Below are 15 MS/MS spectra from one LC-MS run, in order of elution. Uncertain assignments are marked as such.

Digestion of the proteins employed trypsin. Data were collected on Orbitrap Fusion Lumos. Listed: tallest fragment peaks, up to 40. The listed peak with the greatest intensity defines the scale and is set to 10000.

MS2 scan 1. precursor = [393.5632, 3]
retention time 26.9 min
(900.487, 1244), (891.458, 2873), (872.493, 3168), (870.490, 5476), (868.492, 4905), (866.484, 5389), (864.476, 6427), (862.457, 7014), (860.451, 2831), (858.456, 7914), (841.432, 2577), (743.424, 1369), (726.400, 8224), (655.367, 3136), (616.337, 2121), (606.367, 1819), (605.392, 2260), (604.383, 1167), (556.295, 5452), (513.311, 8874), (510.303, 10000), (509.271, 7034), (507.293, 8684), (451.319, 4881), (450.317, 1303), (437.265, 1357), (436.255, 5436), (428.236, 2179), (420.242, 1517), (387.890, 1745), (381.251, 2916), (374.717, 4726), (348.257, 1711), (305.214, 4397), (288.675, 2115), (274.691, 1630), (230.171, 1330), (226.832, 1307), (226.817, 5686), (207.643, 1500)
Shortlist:
* [TMTpro]-MAVQNRR (weak, 45%)
Assigned peaks:
(900.487, 1244) none, (891.458, 2873) none, (872.493, 3168) none, (870.490, 5476) none, (868.492, 4905) none, (866.484, 5389) none, (864.476, 6427) none, (862.457, 7014) none, (860.451, 2831) none, (858.456, 7914) none, (841.432, 2577) none, (743.424, 1369) y6, (726.400, 8224) y6-NH3, (655.367, 3136) y5-NH3, (616.337, 2121) none, (606.367, 1819) b3, (605.392, 2260) none, (604.383, 1167) none, (556.295, 5452) y4-NH3, (513.311, 8874) none, (510.303, 10000) none, (509.271, 7034) none, (507.293, 8684) b2, (451.319, 4881) none, (450.317, 1303) none, (437.265, 1357) none, (436.255, 5436) b1, (428.236, 2179) y3-NH3, (420.242, 1517) none, (387.890, 1745) precursor-NH3³⁺, (381.251, 2916) none, (374.717, 4726) none, (348.257, 1711) none, (305.214, 4397) cleaved tag, (288.675, 2115) none, (274.691, 1630) none, (230.171, 1330) none, (226.832, 1307) none, (226.817, 5686) none, (207.643, 1500) none

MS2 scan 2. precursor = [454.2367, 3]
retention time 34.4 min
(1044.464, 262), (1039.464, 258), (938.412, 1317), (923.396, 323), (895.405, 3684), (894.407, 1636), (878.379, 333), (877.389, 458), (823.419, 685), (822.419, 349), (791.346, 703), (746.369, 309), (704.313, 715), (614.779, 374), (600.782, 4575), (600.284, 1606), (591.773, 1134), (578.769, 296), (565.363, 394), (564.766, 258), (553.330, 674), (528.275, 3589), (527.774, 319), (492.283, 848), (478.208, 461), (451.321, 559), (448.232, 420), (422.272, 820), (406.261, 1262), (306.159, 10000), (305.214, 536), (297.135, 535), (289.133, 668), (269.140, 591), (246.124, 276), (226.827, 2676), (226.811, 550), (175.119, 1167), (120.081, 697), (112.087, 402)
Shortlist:
* [TMTpro]-TFSSRGDMR (strong, 90%)
Chemical formula: C50[13C]7H94N16[15N]2O18S
Precursor mass error: -0.5 ppm
Assigned peaks:
(1044.464, 262) none, (1039.464, 258) none, (938.412, 1317) y8-NH3, (923.396, 323) none, (895.405, 3684) none, (894.407, 1636) none, (878.379, 333) none, (877.389, 458) none, (823.419, 685) none, (822.419, 349) none, (791.346, 703) y7-NH3, (746.369, 309) none, (704.313, 715) y6-NH3, (614.779, 374) none, (600.782, 4575) none, (600.284, 1606) none, (591.773, 1134) none, (578.769, 296) none, (565.363, 394) none, (564.766, 258) none, (553.330, 674) b2, (528.275, 3589) b7²⁺, (527.774, 319) none, (492.283, 848) none, (478.208, 461) y4, (451.321, 559) none, (448.232, 420) precursor-H2O³⁺, (422.272, 820) none, (406.261, 1262) b1, (306.159, 10000) y2, (305.214, 536) cleaved tag, (297.135, 535) none, (289.133, 668) y2-NH3, (269.140, 591) none, (246.124, 276) none, (226.827, 2676) none, (226.811, 550) none, (175.119, 1167) y1, (120.081, 697) Imm-F, (112.087, 402) Imm-R-NH3

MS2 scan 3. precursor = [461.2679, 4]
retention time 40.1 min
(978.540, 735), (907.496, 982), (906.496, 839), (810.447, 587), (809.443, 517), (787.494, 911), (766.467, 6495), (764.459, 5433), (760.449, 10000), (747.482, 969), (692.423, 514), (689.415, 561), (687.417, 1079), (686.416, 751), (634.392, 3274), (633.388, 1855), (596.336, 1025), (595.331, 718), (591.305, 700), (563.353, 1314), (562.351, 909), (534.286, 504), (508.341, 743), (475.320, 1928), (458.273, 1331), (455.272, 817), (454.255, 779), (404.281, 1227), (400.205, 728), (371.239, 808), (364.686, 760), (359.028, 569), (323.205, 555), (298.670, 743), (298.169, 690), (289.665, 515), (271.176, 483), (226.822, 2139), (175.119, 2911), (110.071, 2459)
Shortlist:
* [TMTpro]-NDGHAIATIHGK[TMTpro] (moderate, 65%)
Assigned peaks:
(978.540, 735) none, (907.496, 982) none, (906.496, 839) none, (810.447, 587) none, (809.443, 517) none, (787.494, 911) none, (766.467, 6495) none, (764.459, 5433) none, (760.449, 10000) none, (747.482, 969) none, (692.423, 514) none, (689.415, 561) none, (687.417, 1079) none, (686.416, 751) none, (634.392, 3274) none, (633.388, 1855) none, (596.336, 1025) none, (595.331, 718) none, (591.305, 700) b3, (563.353, 1314) none, (562.351, 909) none, (534.286, 504) b2, (508.341, 743) y2, (475.320, 1928) none, (458.273, 1331) none, (455.272, 817) none, (454.255, 779) none, (404.281, 1227) none, (400.205, 728) b5²⁺, (371.239, 808) none, (364.686, 760) b4²⁺, (359.028, 569) none, (323.205, 555) y3²⁺, (298.670, 743) none, (298.169, 690) none, (289.665, 515) none, (271.176, 483) none, (226.822, 2139) none, (175.119, 2911) none, (110.071, 2459) Imm-H
Apparently also in the isolation window: [TMTpro]-VAPGGVHSPVR, 3+, precursor 460.61. Ions: 175.12 y1, 371.24 y3, 458.27 y4, 475.32 b2, 595.33 y5, 686.42 b5

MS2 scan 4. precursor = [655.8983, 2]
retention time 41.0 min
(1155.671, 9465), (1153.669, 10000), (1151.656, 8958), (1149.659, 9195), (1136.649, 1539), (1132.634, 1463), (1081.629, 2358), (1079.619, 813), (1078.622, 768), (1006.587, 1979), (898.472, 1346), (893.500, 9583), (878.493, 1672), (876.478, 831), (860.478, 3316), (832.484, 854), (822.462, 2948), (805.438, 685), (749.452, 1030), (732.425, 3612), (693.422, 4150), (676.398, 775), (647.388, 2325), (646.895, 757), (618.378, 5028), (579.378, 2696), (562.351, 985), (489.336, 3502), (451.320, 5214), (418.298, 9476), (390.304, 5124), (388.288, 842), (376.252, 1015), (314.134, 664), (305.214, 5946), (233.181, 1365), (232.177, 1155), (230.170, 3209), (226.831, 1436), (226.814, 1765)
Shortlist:
* [TMTpro]-LAENAGK[TMTpro] (strong, 85%)
Chemical formula: C45[13C]14H101N11[15N]4O17
Precursor mass error: -2.3 ppm
Assigned peaks:
(1155.671, 9465) none, (1153.669, 10000) none, (1151.656, 8958) none, (1149.659, 9195) none, (1136.649, 1539) none, (1132.634, 1463) none, (1081.629, 2358) none, (1079.619, 813) none, (1078.622, 768) none, (1006.587, 1979) none, (898.472, 1346) none, (893.500, 9583) y6, (878.493, 1672) none, (876.478, 831) y6-NH3, (860.478, 3316) b6, (832.484, 854) a6, (822.462, 2948) y5, (805.438, 685) y5-NH3, (749.452, 1030) none, (732.425, 3612) b4, (693.422, 4150) y4, (676.398, 775) y4-NH3, (647.388, 2325) precursor-NH3²⁺, (646.895, 757) precursor-H2O²⁺, (618.378, 5028) b3, (579.378, 2696) y3, (562.351, 985) y3-NH3, (489.336, 3502) b2, (451.320, 5214) y1, (418.298, 9476) b1, (390.304, 5124) a1, (388.288, 842) none, (376.252, 1015) none, (314.134, 664) none, (305.214, 5946) cleaved tag, (233.181, 1365) none, (232.177, 1155) none, (230.170, 3209) none, (226.831, 1436) none, (226.814, 1765) none

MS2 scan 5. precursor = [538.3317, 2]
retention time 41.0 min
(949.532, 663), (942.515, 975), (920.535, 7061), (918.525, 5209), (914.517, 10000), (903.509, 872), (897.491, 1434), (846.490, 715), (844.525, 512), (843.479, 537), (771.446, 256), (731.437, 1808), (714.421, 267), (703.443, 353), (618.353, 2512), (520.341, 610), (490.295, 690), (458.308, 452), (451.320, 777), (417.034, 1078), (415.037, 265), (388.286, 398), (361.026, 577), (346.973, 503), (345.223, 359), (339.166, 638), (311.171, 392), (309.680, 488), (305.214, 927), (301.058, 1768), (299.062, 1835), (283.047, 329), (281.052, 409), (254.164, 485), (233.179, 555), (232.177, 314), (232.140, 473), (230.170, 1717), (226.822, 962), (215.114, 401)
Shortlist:
* [TMTpro]-GQQLIGR (strong, 85%)
Chemical formula: C40[13C]7H83N13[15N]2O13
Precursor mass error: +1.7 ppm
Assigned peaks:
(949.532, 663) none, (942.515, 975) none, (920.535, 7061) none, (918.525, 5209) none, (914.517, 10000) none, (903.509, 872) none, (897.491, 1434) none, (846.490, 715) none, (844.525, 512) b5, (843.479, 537) none, (771.446, 256) none, (731.437, 1808) b4, (714.421, 267) y6, (703.443, 353) a4, (618.353, 2512) b3, (520.341, 610) none, (490.295, 690) b2, (458.308, 452) y4, (451.320, 777) none, (417.034, 1078) none, (415.037, 265) none, (388.286, 398) none, (361.026, 577) none, (346.973, 503) none, (345.223, 359) y3, (339.166, 638) none, (311.171, 392) none, (309.680, 488) none, (305.214, 927) cleaved tag, (301.058, 1768) none, (299.062, 1835) none, (283.047, 329) none, (281.052, 409) none, (254.164, 485) none, (233.179, 555) none, (232.177, 314) none, (232.140, 473) y2, (230.170, 1717) none, (226.822, 962) none, (215.114, 401) y2-NH3

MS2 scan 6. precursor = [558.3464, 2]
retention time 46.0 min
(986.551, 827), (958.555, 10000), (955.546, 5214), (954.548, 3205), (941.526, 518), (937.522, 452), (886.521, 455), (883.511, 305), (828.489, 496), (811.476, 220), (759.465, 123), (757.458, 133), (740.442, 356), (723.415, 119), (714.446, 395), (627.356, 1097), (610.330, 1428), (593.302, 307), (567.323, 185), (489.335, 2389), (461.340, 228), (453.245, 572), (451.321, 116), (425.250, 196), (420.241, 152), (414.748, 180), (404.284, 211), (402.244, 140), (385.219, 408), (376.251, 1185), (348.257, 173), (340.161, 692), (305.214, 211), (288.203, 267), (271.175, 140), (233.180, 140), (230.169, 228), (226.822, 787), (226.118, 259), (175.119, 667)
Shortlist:
* [TMTpro]-AIPGANIR (strong, 85%)
Chemical formula: C43[13C]7H87N13[15N]2O13
Precursor mass error: -0.1 ppm
Assigned peaks:
(986.551, 827) none, (958.555, 10000) none, (955.546, 5214) none, (954.548, 3205) none, (941.526, 518) none, (937.522, 452) none, (886.521, 455) none, (883.511, 305) none, (828.489, 496) b6, (811.476, 220) none, (759.465, 123) none, (757.458, 133) none, (740.442, 356) y7, (723.415, 119) y7-NH3, (714.446, 395) b5, (627.356, 1097) y6, (610.330, 1428) y6-NH3, (593.302, 307) none, (567.323, 185) none, (489.335, 2389) b2, (461.340, 228) a2, (453.245, 572) PGANI internal, (451.321, 116) none, (425.250, 196) none, (420.241, 152) none, (414.748, 180) none, (404.284, 211) none, (402.244, 140) y3, (385.219, 408) y3-NH3, (376.251, 1185) b1, (348.257, 173) a1, (340.161, 692) PGAN internal, (305.214, 211) cleaved tag, (288.203, 267) y2, (271.175, 140) y2-NH3, (233.180, 140) none, (230.169, 228) none, (226.822, 787) none, (226.118, 259) PGA internal, (175.119, 667) y1

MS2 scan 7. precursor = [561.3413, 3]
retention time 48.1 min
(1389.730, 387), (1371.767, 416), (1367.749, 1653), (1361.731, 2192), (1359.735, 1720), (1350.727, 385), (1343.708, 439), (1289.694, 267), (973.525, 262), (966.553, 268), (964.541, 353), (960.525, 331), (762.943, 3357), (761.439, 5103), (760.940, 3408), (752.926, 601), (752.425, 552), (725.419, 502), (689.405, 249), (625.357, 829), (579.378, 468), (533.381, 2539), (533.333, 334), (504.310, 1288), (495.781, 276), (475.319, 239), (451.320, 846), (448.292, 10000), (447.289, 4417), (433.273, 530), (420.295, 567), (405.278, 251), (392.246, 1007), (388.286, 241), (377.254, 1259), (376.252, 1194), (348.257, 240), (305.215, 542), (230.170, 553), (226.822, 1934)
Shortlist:
* [TMTpro]-GLTREELQK[TMTpro] (moderate, 75%)
Assigned peaks:
(1389.730, 387) none, (1371.767, 416) none, (1367.749, 1653) none, (1361.731, 2192) none, (1359.735, 1720) none, (1350.727, 385) none, (1343.708, 439) none, (1289.694, 267) none, (973.525, 262) b6-NH3, (966.553, 268) none, (964.541, 353) none, (960.525, 331) none, (762.943, 3357) none, (761.439, 5103) none, (760.940, 3408) none, (752.926, 601) none, (752.425, 552) none, (725.419, 502) none, (689.405, 249) none, (625.357, 829) none, (579.378, 468) y2, (533.381, 2539) none, (533.333, 334) none, (504.310, 1288) none, (495.781, 276) b6²⁺, (475.319, 239) b2, (451.320, 846) y1, (448.292, 10000) none, (447.289, 4417) none, (433.273, 530) none, (420.295, 567) none, (405.278, 251) none, (392.246, 1007) none, (388.286, 241) none, (377.254, 1259) none, (376.252, 1194) none, (348.257, 240) none, (305.215, 542) cleaved tag, (230.170, 553) none, (226.822, 1934) none

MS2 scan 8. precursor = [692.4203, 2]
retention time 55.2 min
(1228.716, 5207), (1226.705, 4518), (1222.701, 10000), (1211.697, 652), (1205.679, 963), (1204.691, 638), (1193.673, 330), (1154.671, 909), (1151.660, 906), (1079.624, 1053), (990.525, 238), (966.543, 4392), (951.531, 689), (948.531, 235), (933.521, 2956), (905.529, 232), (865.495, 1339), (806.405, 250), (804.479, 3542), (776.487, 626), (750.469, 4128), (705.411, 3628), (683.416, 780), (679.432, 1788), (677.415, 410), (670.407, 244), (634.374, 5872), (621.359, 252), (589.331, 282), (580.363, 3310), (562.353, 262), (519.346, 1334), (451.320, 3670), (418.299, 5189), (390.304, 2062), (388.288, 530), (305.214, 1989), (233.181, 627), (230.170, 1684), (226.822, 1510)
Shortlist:
* [TMTpro]-ITDAVEK[TMTpro] (strong, 95%)
Chemical formula: C49[13C]14H108N10[15N]4O19
Precursor mass error: -0.4 ppm
Assigned peaks:
(1228.716, 5207) none, (1226.705, 4518) none, (1222.701, 10000) none, (1211.697, 652) none, (1205.679, 963) none, (1204.691, 638) none, (1193.673, 330) none, (1154.671, 909) none, (1151.660, 906) none, (1079.624, 1053) none, (990.525, 238) none, (966.543, 4392) y6, (951.531, 689) none, (948.531, 235) y6-H2O, (933.521, 2956) b6, (905.529, 232) a6, (865.495, 1339) y5, (806.405, 250) none, (804.479, 3542) b5, (776.487, 626) a5, (750.469, 4128) y4, (705.411, 3628) b4, (683.416, 780) precursor-H2O²⁺, (679.432, 1788) y3, (677.415, 410) a4, (670.407, 244) none, (634.374, 5872) b3, (621.359, 252) none, (589.331, 282) none, (580.363, 3310) y2, (562.353, 262) y2-H2O, (519.346, 1334) b2, (451.320, 3670) y1, (418.299, 5189) b1, (390.304, 2062) a1, (388.288, 530) none, (305.214, 1989) cleaved tag, (233.181, 627) none, (230.170, 1684) none, (226.822, 1510) none

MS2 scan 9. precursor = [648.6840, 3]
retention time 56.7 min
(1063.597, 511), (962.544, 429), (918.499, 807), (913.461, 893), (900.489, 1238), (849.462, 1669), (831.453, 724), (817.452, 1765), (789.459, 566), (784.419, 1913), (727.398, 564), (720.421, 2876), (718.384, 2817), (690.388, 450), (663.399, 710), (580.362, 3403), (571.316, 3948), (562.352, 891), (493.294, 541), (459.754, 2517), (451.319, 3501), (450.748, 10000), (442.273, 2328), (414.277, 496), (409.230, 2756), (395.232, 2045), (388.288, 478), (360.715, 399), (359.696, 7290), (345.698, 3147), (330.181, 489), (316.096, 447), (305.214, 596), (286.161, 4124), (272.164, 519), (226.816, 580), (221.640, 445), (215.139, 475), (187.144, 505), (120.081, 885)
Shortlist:
* [TMTpro]-HEFVTLEGM[Oxidation]EK[TMTpro] (very strong, 99%)
Chemical formula: C74[13C]14H140N16[15N]4O26S
Precursor mass error: -0.9 ppm
Assigned peaks:
(1063.597, 511) y7-CH4SO, (962.544, 429) y6-CH4SO, (918.499, 807) b5, (913.461, 893) y5, (900.489, 1238) b5-H2O, (849.462, 1669) y5-CH4SO, (831.453, 724) none, (817.452, 1765) b4, (789.459, 566) a4, (784.419, 1913) y4, (727.398, 564) y3, (720.421, 2876) y4-CH4SO, (718.384, 2817) b3, (690.388, 450) a3, (663.399, 710) y3-CH4SO, (580.362, 3403) y2, (571.316, 3948) b2, (562.352, 891) y2-H2O, (493.294, 541) none, (459.754, 2517) b5²⁺, (451.319, 3501) y1, (450.748, 10000) b5-H2O²⁺, (442.273, 2328) b1, (414.277, 496) a1, (409.230, 2756) b4²⁺, (395.232, 2045) none, (388.288, 478) none, (360.715, 399) none, (359.696, 7290) b3²⁺, (345.698, 3147) none, (330.181, 489) none, (316.096, 447) none, (305.214, 596) cleaved tag, (286.161, 4124) b2²⁺, (272.164, 519) none, (226.816, 580) none, (221.640, 445) b1²⁺, (215.139, 475) TL internal, (187.144, 505) TL-CO internal, (120.081, 885) Imm-F

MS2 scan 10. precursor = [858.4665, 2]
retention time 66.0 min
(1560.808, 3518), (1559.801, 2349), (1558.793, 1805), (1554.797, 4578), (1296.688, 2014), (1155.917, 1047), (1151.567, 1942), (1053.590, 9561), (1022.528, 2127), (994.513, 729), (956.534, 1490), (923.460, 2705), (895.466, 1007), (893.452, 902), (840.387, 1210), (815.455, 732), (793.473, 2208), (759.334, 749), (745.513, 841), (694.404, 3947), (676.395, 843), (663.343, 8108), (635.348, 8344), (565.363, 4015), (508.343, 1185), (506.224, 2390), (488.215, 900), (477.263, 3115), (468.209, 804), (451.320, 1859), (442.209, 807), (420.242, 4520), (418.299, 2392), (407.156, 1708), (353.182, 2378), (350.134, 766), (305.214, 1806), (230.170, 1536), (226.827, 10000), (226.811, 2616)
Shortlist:
* [TMTpro]-DGWPYVEGGK[TMTpro] (very strong, 99%)
Chemical formula: C67[13C]14H120N14[15N]4O22
Precursor mass error: +0.5 ppm
Assigned peaks:
(1560.808, 3518) none, (1559.801, 2349) none, (1558.793, 1805) none, (1554.797, 4578) none, (1296.688, 2014) y9, (1155.917, 1047) none, (1151.567, 1942) b7, (1053.590, 9561) y7, (1022.528, 2127) b6, (994.513, 729) none, (956.534, 1490) y6, (923.460, 2705) b5, (895.466, 1007) a5, (893.452, 902) none, (840.387, 1210) none, (815.455, 732) none, (793.473, 2208) y5, (759.334, 749) none, (745.513, 841) none, (694.404, 3947) y4, (676.395, 843) y4-H2O, (663.343, 8108) b3, (635.348, 8344) a3, (565.363, 4015) y3, (508.343, 1185) y2, (506.224, 2390) none, (488.215, 900) none, (477.263, 3115) b2, (468.209, 804) none, (451.320, 1859) y1, (442.209, 807) none, (420.242, 4520) b1, (418.299, 2392) none, (407.156, 1708) none, (353.182, 2378) none, (350.134, 766) none, (305.214, 1806) cleaved tag, (230.170, 1536) none, (226.827, 10000) none, (226.811, 2616) none

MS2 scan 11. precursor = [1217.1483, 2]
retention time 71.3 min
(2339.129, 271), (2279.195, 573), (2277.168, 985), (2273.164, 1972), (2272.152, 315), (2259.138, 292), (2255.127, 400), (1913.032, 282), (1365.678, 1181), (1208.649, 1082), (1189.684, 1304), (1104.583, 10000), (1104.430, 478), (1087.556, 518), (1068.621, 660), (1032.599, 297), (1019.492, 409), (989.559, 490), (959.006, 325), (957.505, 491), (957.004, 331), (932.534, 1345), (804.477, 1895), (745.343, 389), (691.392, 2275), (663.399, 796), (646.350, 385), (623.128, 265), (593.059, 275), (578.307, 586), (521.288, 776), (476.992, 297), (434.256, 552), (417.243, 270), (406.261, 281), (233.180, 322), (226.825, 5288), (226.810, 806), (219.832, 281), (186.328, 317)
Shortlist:
* [TMTpro]-TDK[TMTpro]DSLFWGEQTIER (strong, 90%)
Chemical formula: C96[13C]14H171N23[15N]4O34
Precursor mass error: -0.5 ppm
Assigned peaks:
(2339.129, 271) none, (2279.195, 573) none, (2277.168, 985) none, (2273.164, 1972) none, (2272.152, 315) none, (2259.138, 292) none, (2255.127, 400) none, (1913.032, 282) none, (1365.678, 1181) y11, (1208.649, 1082) none, (1189.684, 1304) none, (1104.583, 10000) none, (1104.430, 478) none, (1087.556, 518) none, (1068.621, 660) b4, (1032.599, 297) none, (1019.492, 409) none, (989.559, 490) none, (959.006, 325) none, (957.505, 491) y13²⁺ 13C, (957.004, 331) y13²⁺, (932.534, 1345) none, (804.477, 1895) none, (745.343, 389) none, (691.392, 2275) none, (663.399, 796) none, (646.350, 385) y5, (623.128, 265) none, (593.059, 275) none, (578.307, 586) none, (521.288, 776) b2, (476.992, 297) none, (434.256, 552) none, (417.243, 270) y3, (406.261, 281) b1, (233.180, 322) none, (226.825, 5288) none, (226.810, 806) none, (219.832, 281) none, (186.328, 317) none

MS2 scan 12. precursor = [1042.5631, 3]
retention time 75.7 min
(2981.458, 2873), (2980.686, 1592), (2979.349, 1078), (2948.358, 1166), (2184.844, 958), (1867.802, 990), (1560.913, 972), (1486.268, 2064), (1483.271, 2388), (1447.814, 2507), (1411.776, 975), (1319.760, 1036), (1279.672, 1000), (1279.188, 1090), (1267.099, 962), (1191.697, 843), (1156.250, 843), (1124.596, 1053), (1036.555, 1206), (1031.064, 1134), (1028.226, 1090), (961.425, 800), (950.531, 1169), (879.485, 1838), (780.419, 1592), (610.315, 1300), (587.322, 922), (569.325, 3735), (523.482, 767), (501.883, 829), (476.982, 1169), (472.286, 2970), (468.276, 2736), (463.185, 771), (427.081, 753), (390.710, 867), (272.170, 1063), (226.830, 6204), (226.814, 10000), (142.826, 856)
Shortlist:
* [TMTpro]-YTPNVADATEAQIQQATK[TMTpro]DSIPR (very strong, 99%)
Chemical formula: C123[13C]14H223N33[15N]4O45
Precursor mass error: +0.8 ppm
Assigned peaks:
(2981.458, 2873) none, (2980.686, 1592) none, (2979.349, 1078) none, (2948.358, 1166) none, (2184.844, 958) none, (1867.802, 990) none, (1560.913, 972) y11, (1486.268, 2064) none, (1483.271, 2388) none, (1447.814, 2507) y10, (1411.776, 975) none, (1319.760, 1036) y9, (1279.672, 1000) none, (1279.188, 1090) y21²⁺, (1267.099, 962) none, (1191.697, 843) y8, (1156.250, 843) none, (1124.596, 1053) none, (1036.555, 1206) precursor-H2O³⁺, (1031.064, 1134) y16²⁺, (1028.226, 1090) none, (961.425, 800) none, (950.531, 1169) b6, (879.485, 1838) b5, (780.419, 1592) b4, (610.315, 1300) none, (587.322, 922) y5, (569.325, 3735) b2, (523.482, 767) none, (501.883, 829) none, (476.982, 1169) none, (472.286, 2970) y4, (468.276, 2736) b1, (463.185, 771) none, (427.081, 753) none, (390.710, 867) none, (272.170, 1063) y2, (226.830, 6204) none, (226.814, 10000) none, (142.826, 856) none

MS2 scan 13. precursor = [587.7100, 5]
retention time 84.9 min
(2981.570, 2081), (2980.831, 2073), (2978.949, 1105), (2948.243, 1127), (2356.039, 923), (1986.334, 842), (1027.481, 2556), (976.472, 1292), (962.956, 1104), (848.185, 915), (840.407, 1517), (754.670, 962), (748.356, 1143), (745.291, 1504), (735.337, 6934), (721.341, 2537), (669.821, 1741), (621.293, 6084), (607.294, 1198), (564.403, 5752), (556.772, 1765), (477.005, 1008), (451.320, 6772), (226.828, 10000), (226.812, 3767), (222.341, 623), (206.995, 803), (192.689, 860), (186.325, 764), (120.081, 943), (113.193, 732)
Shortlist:
* [TMTpro]-EMFREDEPMPLTSGEFAVLK[TMTpro] (strong, 90%)
Chemical formula: C119[13C]14H210N26[15N]4O39S2
Precursor mass error: -0.9 ppm
Assigned peaks:
(2981.570, 2081) none, (2980.831, 2073) none, (2978.949, 1105) none, (2948.243, 1127) none, (2356.039, 923) none, (1986.334, 842) none, (1027.481, 2556) b15²⁺, (976.472, 1292) none, (962.956, 1104) b14²⁺, (848.185, 915) none, (840.407, 1517) b11²⁺, (754.670, 962) none, (748.356, 1143) none, (745.291, 1504) none, (735.337, 6934) b9²⁺, (721.341, 2537) none, (669.821, 1741) b8²⁺, (621.293, 6084) b7²⁺, (607.294, 1198) none, (564.403, 5752) y2, (556.772, 1765) b6²⁺, (477.005, 1008) none, (451.320, 6772) y1, (226.828, 10000) none, (226.812, 3767) none, (222.341, 623) none, (206.995, 803) none, (192.689, 860) none, (186.325, 764) none, (120.081, 943) Imm-F, (113.193, 732) none

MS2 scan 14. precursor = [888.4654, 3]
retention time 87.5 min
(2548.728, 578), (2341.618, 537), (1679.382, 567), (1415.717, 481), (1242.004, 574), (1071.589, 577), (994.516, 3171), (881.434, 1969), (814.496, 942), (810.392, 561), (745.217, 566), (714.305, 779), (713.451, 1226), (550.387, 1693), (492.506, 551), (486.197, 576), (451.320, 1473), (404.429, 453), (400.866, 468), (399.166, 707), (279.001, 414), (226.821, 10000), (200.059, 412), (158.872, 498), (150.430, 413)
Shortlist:
* [TMTpro]-FEDNALPWDSIDAATYVK[TMTpro] (strong, 90%)
Chemical formula: C110[13C]14H185N23[15N]4O37
Precursor mass error: -1.2 ppm
Assigned peaks:
(2548.728, 578) none, (2341.618, 537) none, (1679.382, 567) none, (1415.717, 481) none, (1242.004, 574) none, (1071.589, 577) y7, (994.516, 3171) b6, (881.434, 1969) b5, (814.496, 942) y4, (810.392, 561) b4, (745.217, 566) none, (714.305, 779) PWDSID internal, (713.451, 1226) y3, (550.387, 1693) y2, (492.506, 551) none, (486.197, 576) PWDS internal, (451.320, 1473) y1, (404.429, 453) none, (400.866, 468) none, (399.166, 707) PWD internal, (279.001, 414) none, (226.821, 10000) none, (200.059, 412) none, (158.872, 498) none, (150.430, 413) none

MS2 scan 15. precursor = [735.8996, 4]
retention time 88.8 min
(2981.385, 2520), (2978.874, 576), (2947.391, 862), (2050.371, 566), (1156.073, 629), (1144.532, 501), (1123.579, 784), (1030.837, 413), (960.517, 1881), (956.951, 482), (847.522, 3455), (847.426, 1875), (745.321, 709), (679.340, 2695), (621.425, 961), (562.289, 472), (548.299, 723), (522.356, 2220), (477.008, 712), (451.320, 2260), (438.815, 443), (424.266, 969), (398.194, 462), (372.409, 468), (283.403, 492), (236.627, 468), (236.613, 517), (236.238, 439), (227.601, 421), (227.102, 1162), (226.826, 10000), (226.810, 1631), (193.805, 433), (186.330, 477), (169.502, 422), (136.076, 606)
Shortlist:
* [TMTpro]-DQMPALYEGSEITGALLPEVAK[TMTpro] (strong, 90%)
Chemical formula: C119[13C]14H216N26[15N]4O41S
Precursor mass error: -4.0 ppm
Assigned peaks:
(2981.385, 2520) none, (2978.874, 576) none, (2947.391, 862) none, (2050.371, 566) none, (1156.073, 629) none, (1144.532, 501) none, (1123.579, 784) b7, (1030.837, 413) none, (960.517, 1881) b6, (956.951, 482) none, (847.522, 3455) y5, (847.426, 1875) b5, (745.321, 709) none, (679.340, 2695) b3, (621.425, 961) y3, (562.289, 472) none, (548.299, 723) b2, (522.356, 2220) y2, (477.008, 712) none, (451.320, 2260) y1, (438.815, 443) none, (424.266, 969) y5²⁺, (398.194, 462) none, (372.409, 468) none, (283.403, 492) none, (236.627, 468) none, (236.613, 517) none, (236.238, 439) none, (227.601, 421) none, (227.102, 1162) PE internal, (226.826, 10000) none, (226.810, 1631) none, (193.805, 433) none, (186.330, 477) none, (169.502, 422) none, (136.076, 606) Imm-Y